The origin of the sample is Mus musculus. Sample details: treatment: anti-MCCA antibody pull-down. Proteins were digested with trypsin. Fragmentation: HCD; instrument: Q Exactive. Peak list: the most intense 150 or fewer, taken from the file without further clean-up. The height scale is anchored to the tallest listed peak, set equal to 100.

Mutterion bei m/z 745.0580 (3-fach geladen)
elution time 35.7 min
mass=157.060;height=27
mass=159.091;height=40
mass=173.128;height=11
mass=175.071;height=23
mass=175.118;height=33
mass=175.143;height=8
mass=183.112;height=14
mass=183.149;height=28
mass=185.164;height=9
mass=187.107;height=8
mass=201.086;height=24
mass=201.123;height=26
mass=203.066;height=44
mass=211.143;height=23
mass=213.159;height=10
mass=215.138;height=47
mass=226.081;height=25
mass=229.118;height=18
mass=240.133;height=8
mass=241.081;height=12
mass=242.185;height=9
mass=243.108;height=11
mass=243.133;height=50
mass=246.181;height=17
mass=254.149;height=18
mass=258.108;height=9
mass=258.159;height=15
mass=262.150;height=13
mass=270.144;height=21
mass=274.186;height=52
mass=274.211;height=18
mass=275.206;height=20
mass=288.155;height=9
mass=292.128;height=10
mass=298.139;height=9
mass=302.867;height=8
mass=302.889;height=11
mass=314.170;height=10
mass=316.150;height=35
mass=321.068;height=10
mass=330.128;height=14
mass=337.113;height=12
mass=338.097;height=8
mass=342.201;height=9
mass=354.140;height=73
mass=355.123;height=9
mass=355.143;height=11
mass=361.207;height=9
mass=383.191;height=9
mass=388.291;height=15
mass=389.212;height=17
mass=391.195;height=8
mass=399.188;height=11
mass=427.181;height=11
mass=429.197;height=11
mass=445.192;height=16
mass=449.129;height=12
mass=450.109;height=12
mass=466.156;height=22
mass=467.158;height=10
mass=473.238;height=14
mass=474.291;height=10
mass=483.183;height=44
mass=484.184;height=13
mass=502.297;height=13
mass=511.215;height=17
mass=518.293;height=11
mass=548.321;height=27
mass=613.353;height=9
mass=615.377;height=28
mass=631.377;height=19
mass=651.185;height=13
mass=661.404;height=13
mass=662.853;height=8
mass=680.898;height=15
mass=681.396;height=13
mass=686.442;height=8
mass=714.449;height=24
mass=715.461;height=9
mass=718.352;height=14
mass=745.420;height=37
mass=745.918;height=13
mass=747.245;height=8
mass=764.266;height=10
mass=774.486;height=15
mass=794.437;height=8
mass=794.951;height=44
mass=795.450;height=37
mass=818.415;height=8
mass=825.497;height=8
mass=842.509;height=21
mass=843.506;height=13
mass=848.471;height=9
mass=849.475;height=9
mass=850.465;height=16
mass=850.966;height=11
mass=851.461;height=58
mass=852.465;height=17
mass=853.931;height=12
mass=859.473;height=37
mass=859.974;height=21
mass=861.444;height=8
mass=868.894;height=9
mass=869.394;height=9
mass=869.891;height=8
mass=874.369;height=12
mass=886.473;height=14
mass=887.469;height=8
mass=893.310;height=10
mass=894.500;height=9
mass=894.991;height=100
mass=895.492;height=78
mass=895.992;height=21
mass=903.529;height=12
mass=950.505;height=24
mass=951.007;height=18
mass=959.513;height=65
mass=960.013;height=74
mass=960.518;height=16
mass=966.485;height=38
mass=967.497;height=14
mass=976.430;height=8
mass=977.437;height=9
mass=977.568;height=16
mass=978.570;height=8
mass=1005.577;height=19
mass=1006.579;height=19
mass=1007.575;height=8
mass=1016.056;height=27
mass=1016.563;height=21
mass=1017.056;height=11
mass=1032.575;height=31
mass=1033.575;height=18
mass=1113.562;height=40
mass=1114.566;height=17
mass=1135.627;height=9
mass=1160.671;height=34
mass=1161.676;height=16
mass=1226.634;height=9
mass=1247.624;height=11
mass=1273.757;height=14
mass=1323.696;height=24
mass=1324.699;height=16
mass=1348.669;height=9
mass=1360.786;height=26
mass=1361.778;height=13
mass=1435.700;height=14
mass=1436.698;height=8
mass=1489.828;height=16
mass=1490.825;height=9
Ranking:
#1 SDLEAQ(deam)VESLKEELLC(cam)LKK (near certain, 99%)
Chemical formula: C96H165N23O35S
Precursor error: -1.7 ppm
Explained intensity: 39%
Observed mass: 2232.152 Da
Residues the ladder does not order: S1-D2
Annotated peaks: 275.206 [y2]; 388.291 [y3]; 548.321 [y4]; 661.404 [y5]; 774.486 [y6]; 903.529 [y7]; 1032.575 [y8]; 1160.671 [y9]; 1273.757 [y10]; 1360.786 [y11]; 680.898 [y11++]; 1489.828 [y12]; 794.951 [y13++]; 859.473 [y14++]; 894.991 [y15++]; 959.513 [y16++]; 1016.056 [y17++]; 203.066 [b2]; 316.150 [b3]; 445.192 [b4]; 850.465 [y14-H2O++]; 886.473 [y15-NH3++]; 950.505 [y16-H2O++]; 298.139 [b3-H2O]; 427.181 [b4-H2O]; 175.071 [a2]; 288.155 [a3]; 314.170 [int(LEA)]; 330.128 [int(EAQ(deam))]; 429.197 [int(DLEA)]; 681.396 [y11++ isotope]; 795.450 [y13++ isotope]; 850.966 [y14-H2O++ isotope]; 859.974 [y14++ isotope]; 895.492 [y15++ isotope]; 895.992 [y15++ 2nd isotope]; 951.007 [y16-H2O++ isotope]; 960.013 [y16++ isotope]; 960.518 [y16++ 2nd isotope]; 1016.563 [y17++ isotope]; 1017.056 [y17++ 2nd isotope]; 1033.575 [y8 isotope]; 1161.676 [y9 isotope]; 1361.778 [y11 isotope]; 1490.825 [y12 isotope]